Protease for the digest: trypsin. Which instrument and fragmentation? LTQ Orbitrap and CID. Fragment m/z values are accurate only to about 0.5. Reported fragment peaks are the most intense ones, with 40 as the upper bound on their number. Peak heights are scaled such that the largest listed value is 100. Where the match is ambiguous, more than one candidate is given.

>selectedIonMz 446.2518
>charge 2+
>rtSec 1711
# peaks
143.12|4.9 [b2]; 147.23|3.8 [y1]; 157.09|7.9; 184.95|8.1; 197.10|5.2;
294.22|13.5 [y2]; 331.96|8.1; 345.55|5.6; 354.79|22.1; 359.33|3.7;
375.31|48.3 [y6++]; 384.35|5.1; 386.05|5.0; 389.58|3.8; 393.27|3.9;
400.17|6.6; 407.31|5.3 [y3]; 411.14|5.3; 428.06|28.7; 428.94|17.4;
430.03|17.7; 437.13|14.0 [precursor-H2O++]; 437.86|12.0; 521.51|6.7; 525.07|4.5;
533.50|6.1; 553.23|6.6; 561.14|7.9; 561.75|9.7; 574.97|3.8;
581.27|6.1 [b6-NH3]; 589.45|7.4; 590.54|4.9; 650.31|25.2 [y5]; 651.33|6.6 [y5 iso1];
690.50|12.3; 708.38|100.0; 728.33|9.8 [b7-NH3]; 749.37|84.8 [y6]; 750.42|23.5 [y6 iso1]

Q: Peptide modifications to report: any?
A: No modifications to list.

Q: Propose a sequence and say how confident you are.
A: AAVENLFK
Reliability: confident, 99%

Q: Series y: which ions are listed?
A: y1, y2, y3, y5 and y6.

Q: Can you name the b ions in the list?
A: b2.